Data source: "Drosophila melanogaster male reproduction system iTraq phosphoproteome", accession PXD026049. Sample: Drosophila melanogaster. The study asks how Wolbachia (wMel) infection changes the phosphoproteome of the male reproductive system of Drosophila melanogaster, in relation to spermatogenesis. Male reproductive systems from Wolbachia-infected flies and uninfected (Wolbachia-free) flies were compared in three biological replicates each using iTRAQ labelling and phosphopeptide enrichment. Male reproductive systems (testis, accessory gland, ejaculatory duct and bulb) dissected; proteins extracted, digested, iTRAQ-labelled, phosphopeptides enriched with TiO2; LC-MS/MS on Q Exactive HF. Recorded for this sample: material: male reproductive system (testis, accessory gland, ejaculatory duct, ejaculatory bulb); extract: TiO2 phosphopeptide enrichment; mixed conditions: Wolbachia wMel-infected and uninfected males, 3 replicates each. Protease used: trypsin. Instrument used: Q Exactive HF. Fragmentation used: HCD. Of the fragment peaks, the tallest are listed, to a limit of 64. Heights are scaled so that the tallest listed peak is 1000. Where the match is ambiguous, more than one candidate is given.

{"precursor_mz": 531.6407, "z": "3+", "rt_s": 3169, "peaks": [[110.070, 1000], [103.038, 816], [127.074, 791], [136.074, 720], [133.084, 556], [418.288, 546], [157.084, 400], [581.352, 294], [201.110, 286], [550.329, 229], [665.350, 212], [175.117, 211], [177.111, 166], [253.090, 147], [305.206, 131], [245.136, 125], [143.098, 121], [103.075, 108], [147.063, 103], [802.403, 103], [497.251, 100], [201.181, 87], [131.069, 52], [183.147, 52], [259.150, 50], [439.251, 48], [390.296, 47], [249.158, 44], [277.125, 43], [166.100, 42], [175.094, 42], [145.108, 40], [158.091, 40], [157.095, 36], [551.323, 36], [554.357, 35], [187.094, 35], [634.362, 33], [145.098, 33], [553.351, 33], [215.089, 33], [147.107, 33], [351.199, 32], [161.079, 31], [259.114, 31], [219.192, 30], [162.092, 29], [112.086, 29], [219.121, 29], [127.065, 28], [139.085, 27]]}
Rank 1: [iTRAQ8plex]-IYPLHDVYIR
Assignment confidence: 0.98
Mods: an iTRAQ 8-plex tag on the N-terminus; Molecular formula: C69[13C]7H117N18[15N]O18; Calculated mass: 1591.9029 Da; Bonds covered: 6 of 9; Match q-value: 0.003; Measured neutral mass: 1591.900 Da; Order taken from the database: P3-L4, V7-I9
Assignments:
- imm. H, 110.070
- imm. Y, 136.074
- b1, 418.288
- b2, 581.352
- y4, 550.329
- y5, 665.350
- y1, 175.117
- cleaved tag, 305.206
- y6, 802.403
- a1, 390.296
- y1-NH3, 158.091
- a2, 553.351
- imm. R-NH3, 112.086